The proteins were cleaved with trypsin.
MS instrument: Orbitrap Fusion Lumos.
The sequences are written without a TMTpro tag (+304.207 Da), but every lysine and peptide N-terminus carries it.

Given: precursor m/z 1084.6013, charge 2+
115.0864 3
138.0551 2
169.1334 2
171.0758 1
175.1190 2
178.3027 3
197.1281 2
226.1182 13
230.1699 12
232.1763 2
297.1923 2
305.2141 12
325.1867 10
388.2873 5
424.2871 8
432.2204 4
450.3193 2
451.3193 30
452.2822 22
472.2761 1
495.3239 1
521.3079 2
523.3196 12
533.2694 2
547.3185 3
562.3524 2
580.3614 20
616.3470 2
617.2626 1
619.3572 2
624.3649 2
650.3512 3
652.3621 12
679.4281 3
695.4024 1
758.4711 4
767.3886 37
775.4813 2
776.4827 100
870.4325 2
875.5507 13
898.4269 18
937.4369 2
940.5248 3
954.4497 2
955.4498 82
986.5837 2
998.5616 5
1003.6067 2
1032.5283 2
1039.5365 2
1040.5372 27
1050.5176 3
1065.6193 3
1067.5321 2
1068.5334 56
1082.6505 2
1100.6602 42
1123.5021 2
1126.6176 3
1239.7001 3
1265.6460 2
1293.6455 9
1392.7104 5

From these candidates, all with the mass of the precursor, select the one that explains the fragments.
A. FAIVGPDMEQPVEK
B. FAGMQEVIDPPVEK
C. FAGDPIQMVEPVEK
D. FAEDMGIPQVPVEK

D; FAEDMGIPQVPVEK. Matched b and y fragment ions: 7 for A, 8 for B, 7 for C and 16 for D.

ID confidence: 99%
Ion assignments: 169.1334 (internal VP-CO), 197.1281 (internal VP), 226.1182 (internal PQ), 305.2141 (whole tag), 325.1867 (internal PQV), 424.2871 (a1+), 451.3193 (y1+), 452.2822 (b1+), 495.3239 (a2+), 521.3079 (internal PQVPV), 523.3196 (b2+), 562.3524 (y2-H2O+), 580.3614 (y2+), 624.3649 (a3+), 650.3512 (internal PQVPVE), 652.3621 (b3+), 679.4281 (y3+), 758.4711 (y4-H2O+), 767.3886 (b4+), 776.4827 (y4+), 870.4325 (a5+), 875.5507 (y5+), 898.4269 (b5+), 937.4369 (b6-H2O+), 955.4498 (b6+), 986.5837 (y6-NH3+), 1003.6067 (y6+), 1040.5372 (a7+), 1050.5176 (b7-H2O+), 1068.5334 (b7+), 1082.6505 (y7-H2O+), 1100.6602 (y7+), 1265.6460 (a9+), 1293.6455 (b9+), 1392.7104 (b10+)